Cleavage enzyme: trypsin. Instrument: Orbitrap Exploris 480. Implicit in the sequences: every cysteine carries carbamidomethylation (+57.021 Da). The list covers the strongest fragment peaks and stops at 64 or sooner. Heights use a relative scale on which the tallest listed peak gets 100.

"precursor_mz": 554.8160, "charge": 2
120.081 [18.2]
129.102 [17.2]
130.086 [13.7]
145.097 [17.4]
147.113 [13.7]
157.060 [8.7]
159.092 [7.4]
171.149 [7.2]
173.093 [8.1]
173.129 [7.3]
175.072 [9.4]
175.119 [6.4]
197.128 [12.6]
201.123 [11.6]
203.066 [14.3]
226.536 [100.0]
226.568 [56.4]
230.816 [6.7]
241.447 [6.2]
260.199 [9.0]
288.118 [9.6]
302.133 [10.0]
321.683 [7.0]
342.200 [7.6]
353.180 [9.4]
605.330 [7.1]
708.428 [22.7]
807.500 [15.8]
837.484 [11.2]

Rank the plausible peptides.
SDVVTSFLIK
Confidence in the match: confident, 99%

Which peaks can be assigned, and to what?
- y1, 147.113
- y2, 260.199
- y6, 708.428
- y7, 807.500
- b2, 203.066
- b3, 302.133
- y1-H2O, 129.102
- y1-NH3, 130.086
- a2, 175.072
- immonium F, 120.081

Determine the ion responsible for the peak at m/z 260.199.
The ion at m/z 260.199 is y2, corresponding to the last 2 residues (IK), charge 1+.

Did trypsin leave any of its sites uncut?
No missed cleavages.

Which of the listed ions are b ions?
b2 and b3.

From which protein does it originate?
Cohesin-associated protein Pds5 (DAEQUDRAFT_812146, A0A165PLA0, Daedalea quercina), residues 794 to 803; number of other genes with the same peptide: 1.